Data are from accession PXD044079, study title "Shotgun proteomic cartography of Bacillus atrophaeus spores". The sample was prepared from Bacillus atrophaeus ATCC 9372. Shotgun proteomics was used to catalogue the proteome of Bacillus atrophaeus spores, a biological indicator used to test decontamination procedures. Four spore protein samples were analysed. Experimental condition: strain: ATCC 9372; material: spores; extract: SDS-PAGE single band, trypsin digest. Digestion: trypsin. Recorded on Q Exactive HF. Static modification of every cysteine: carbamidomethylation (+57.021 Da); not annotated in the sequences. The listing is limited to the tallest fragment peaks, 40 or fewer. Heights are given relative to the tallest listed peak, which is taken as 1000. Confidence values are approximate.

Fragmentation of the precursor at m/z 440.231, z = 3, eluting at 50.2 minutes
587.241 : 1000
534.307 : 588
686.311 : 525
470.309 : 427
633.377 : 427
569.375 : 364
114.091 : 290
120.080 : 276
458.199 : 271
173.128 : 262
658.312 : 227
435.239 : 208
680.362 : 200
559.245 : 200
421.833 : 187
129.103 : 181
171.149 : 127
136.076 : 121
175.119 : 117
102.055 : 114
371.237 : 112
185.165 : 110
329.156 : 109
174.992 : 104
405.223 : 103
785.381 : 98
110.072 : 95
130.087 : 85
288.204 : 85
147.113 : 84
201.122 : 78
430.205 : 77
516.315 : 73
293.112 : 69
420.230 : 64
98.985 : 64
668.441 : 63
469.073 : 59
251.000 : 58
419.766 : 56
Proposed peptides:
1. RGDEEVVVM(+15.99)IR [confident]
Elemental formula: C54H95N17O19S
Explained intensity: 65%
Bonds covered: 8 of 10
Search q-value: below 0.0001
Taxon: Bacillus atrophaeus
Order taken from the database: R1-D3
Marked peaks: y1 +R = 175.119 | y2 +I = 288.204 | y3 +M(+15.99) = 435.239 | y4 +V = 534.307 | y5 +V = 633.377 | b3 +RGD = 329.156 | b4 +E = 458.199 | b5 +E = 587.241 | b6 +V = 686.311 | b7 +V = 785.381 | y3-CH4SO = 371.237 | y4-CH4SO = 470.309 | y5-CH4SO = 569.375 | y6-CH4SO = 668.441 | a4 = 430.205 | a5 = 559.245 | a6 = 658.312 | Imm-E = 102.055